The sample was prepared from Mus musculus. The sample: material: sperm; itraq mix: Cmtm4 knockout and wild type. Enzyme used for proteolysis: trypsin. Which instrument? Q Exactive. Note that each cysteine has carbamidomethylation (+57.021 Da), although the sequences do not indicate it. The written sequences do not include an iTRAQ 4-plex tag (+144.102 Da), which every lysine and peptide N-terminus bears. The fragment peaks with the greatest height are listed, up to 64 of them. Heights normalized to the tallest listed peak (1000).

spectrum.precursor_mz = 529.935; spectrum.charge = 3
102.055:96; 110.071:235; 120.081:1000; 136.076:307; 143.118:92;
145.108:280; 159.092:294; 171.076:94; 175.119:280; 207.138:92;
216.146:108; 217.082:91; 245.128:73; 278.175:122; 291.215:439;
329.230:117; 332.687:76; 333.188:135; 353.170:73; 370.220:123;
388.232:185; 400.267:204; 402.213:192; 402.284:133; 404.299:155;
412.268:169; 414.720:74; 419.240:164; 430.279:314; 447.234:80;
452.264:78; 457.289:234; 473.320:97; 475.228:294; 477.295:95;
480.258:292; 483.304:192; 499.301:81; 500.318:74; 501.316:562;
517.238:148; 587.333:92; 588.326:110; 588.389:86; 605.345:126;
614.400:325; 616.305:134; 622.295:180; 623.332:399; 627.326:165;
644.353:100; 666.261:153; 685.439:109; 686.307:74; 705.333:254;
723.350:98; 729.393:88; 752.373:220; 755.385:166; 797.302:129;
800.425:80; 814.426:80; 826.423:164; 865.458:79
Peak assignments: 175.12: y1 +R; 419.24: y3 +PF; 623.33: y5 +GF; 752.37: y6 +E; 865.46: y7 +L; 475.23: b3 +DSQ; 622.30: b4 +F; 723.35: b5 +T; 402.21: y3-NH3; 705.33: b5-H2O; 447.23: a3; 102.06: immonium E; 120.08: immonium F; 145.11: cleaved tag
Top candidate: DSQFTLEGFPFR, probability 0.99
Modified residues: only the fixed ones; Theoretical neutral mass: 1586.7851 Da; Intensity explained: 32%; Bonds covered: 7 of 11; Species: Mus musculus; Measured neutral mass: 1586.783 Da